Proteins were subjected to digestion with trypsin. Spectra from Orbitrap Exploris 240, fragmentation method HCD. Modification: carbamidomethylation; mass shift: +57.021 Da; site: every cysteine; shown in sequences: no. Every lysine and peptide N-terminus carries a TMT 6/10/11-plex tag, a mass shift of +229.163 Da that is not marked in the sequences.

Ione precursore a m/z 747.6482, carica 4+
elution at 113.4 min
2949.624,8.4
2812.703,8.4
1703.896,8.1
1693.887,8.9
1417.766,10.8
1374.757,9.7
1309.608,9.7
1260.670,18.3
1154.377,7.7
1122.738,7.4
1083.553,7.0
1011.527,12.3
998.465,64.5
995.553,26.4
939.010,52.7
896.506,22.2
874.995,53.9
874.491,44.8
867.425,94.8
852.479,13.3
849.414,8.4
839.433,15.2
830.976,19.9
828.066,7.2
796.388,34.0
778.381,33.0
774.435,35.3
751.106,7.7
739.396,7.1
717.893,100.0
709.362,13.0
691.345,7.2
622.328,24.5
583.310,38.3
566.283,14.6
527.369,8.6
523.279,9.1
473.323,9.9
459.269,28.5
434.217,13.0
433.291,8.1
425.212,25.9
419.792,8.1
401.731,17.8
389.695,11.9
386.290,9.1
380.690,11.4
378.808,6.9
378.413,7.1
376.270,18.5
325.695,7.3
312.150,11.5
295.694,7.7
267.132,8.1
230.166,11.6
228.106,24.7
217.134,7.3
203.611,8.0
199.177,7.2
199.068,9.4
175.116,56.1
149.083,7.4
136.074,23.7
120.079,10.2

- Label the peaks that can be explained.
  y1 +R = 175.116 | y5 = 583.310 | y8 +LSL = 896.506 | y9 +D = 1011.527 | y13++ = 717.893 | y14++ +L = 774.435 | y15++ +L = 830.976 | y16++ +S = 874.491 | y17++ +E = 939.010 | y18++ +L = 995.553 | b2 +TQ = 459.269 | b3 +Y = 622.328 | b4 +S = 709.362 | b5 +S = 796.388 | b6 +A = 867.425 | b7 +M = 998.465 | y5-NH3 = 566.283 | y13-NH3 = 1417.766 | b4-H2O = 691.345 | b5-H2O = 778.381 | b6-H2O = 849.414 | b10-H2O = 1309.608 | a6 = 839.433 | int PVD = 312.150 | Imm-Y = 136.074 | tag ion = 230.166 | y16++ isotope = 874.995

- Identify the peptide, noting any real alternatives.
  TQYSSAMLESLLPGIRDLSLPPVDR
Confidence: 99%

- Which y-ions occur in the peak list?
  y1, y5, y8, y9, y13, y14, y15, y16, y17 and y18.

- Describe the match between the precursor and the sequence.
  From the calculated m/z, 747.6573, an error of -12.2 ppm follows.

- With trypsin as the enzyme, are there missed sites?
  No cut occurred after R16, so the count is 1.

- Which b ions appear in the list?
  b2, b3, b4, b5, b6 and b7.